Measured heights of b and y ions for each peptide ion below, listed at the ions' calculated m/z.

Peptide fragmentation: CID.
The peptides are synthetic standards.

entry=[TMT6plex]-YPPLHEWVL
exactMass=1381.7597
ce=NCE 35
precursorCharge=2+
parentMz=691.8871
393.234 ... 50 (b1), 419.245 ... 100 (b5 2+), 483.766 ... 460 (b6 2+),
546.292 ... 10 (y4), 576.806 ... 999 (b7 2+), 626.340 ... 999 (b8 2+),
700.423 ... 80 (b4), 837.482 ... 90 (b5), 966.525 ... 80 (b6),
990.541 ... 50 (y8)

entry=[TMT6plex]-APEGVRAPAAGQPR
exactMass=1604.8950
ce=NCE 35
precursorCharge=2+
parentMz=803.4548
272.172 ... 78 (y2), 301.207 ... 402 (b1), 398.260 ... 26 (b2),
400.230 ... 26 (y3), 457.252 ... 52 (y4), 462.262 ... 26 (y9 2+),
511.796 ... 26 (y10 2+), 527.303 ... 441 (b3), 528.289 ... 156 (y5),
539.814 ... 65 (b9 2+), 540.307 ... 999 (y11 2+), 575.333 ... 39 (b10 2+),
584.324 ... 78 (b4), 599.326 ... 26 (y6), 603.843 ... 52 (b11 2+),
604.828 ... 26 (y12 2+), 653.355 ... 545 (y13 2+), 667.873 ... 454 (b12 2+),
683.393 ... 156 (b5), 696.379 ... 415 (y7), 716.399 ... 311 (b13 2+),
767.416 ... 493 (y8), 839.494 ... 221 (b6), 910.531 ... 91 (b7),
923.517 ... 143 (y9), 1007.584 ... 13 (b8), 1078.621 ... 39 (b9),
1079.607 ... 402 (y11), 1149.658 ... 156 (b10), 1206.679 ... 91 (b11),
1305.702 ... 91 (y13), 1334.738 ... 324 (b12), 1431.791 ... 156 (b13)

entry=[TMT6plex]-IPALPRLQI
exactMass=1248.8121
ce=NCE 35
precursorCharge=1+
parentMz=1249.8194
440.307 ... 40 (b2), 511.344 ... 420 (b3), 624.428 ... 999 (b4),
626.398 ... 400 (y5), 721.481 ... 30 (b5), 739.482 ... 160 (y6),
810.520 ... 30 (y7), 877.582 ... 529 (b6), 907.572 ... 779 (y8),
990.666 ... 250 (b7), 1118.725 ... 569 (b8)

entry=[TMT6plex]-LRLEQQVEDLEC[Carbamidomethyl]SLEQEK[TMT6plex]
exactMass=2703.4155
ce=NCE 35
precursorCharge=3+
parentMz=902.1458
343.254 ... 20 (b1), 371.245 ... 20 (b4 2+), 376.276 ... 150 (y1),
499.355 ... 100 (b2), 505.318 ... 140 (y2), 548.837 ... 60 (b7 2+),
612.439 ... 30 (b3), 613.359 ... 140 (b8 2+), 633.377 ... 340 (y3),
670.872 ... 999 (b9 2+), 727.414 ... 220 (b10 2+), 740.364 ... 20 (y10 2+),
741.482 ... 50 (b4), 762.419 ... 330 (y4), 791.936 ... 500 (b11 2+),
804.885 ... 10 (y11 2+), 854.419 ... 20 (y12 2+), 869.541 ... 60 (b5),
871.951 ... 270 (b12 2+), 875.504 ... 160 (y5), 915.467 ... 150 (b13 2+),
962.536 ... 270 (y6), 972.009 ... 170 (b14 2+), 982.478 ... 20 (y14 2+),
997.599 ... 40 (b6), 1036.530 ... 440 (b15 2+), 1096.668 ... 50 (b7),
1100.559 ... 210 (b16 2+), 1103.541 ... 10 (y16 2+), 1122.566 ... 170 (y7),
1165.081 ... 200 (b17 2+), 1181.592 ... 20 (y17 2+), 1225.710 ... 50 (b8),
1251.609 ... 70 (y8), 1340.737 ... 60 (b9), 1364.693 ... 110 (y9),
1453.821 ... 30 (b10), 1479.720 ... 20 (y10), 1582.864 ... 50 (b11),
1608.762 ... 10 (y11)

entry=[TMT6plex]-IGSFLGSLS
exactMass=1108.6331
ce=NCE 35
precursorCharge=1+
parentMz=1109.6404
343.254 ... 40 (b1), 400.276 ... 40 (b2), 487.308 ... 90 (b3),
634.376 ... 220 (b4), 747.460 ... 320 (b5), 767.393 ... 30 (y8),
804.482 ... 260 (b6), 891.514 ... 659 (b7), 1004.598 ... 999 (b8)